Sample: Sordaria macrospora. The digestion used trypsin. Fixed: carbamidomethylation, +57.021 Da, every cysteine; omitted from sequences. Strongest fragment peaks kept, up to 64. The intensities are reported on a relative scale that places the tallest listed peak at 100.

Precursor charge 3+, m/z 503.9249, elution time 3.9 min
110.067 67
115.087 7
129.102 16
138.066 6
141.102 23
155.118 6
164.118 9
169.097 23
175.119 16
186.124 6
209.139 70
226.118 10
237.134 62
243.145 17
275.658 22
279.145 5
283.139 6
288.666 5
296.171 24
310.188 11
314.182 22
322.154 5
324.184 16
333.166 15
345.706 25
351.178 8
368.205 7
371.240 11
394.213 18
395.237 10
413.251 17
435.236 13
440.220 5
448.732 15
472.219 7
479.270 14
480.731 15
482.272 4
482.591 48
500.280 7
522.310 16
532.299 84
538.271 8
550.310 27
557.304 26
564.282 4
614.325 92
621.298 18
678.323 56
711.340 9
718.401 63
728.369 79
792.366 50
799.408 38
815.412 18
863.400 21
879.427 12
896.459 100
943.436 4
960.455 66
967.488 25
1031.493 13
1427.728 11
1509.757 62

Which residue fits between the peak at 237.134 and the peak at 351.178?
Gap of 114.044 observed, consistent with residue mass 114.043 for asparagine (N).

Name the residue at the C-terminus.
Arginine, i.e. R.

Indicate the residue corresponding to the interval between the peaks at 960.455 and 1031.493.
The residue matching the gap of 71.038 is alanine (A), residue mass 71.037.

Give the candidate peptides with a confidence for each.
HVNKAPANGGELM[Oxidation]R, probability 0.99

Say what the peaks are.
b2-18^2 at 110.07 | int. AP-28 at 141.10 | int. AP at 169.10 | y1 at 175.12 | a2 at 209.14 | b2 at 237.13 | int. NK at 243.15 | b5^2 at 275.66 | int. PAN at 283.14 | int. NKA at 314.18 | y2 at 322.15 | b6^2 at 324.18 | b3-18 at 333.17 | b3 at 351.18 | y3-64 at 371.24 | int. VNKA at 413.25 | y3 at 435.24 | y9-64^2 at 448.73 | y9-17^2 at 472.22 | b4 at 479.27 | y9^2 at 480.73 | precursor-64^3 at 482.59 | y4-64 at 500.28 | b5-18 at 532.30 | b11^2 at 538.27 | b5 at 550.31 | y5-64 at 557.30 | y4 at 564.28 | y6-64 at 614.33 | y5 at 621.30 | y6 at 678.32 | b7 at 718.40 | y7-64 at 728.37 | y7 at 792.37 | y8-64 at 799.41 | b8-17 at 815.41 | y8 at 863.40 | y9-64 at 896.46 | y9-17 at 943.44 | y9 at 960.46 | y10-64 at 967.49 | y10 at 1031.49 | precursor at 1509.76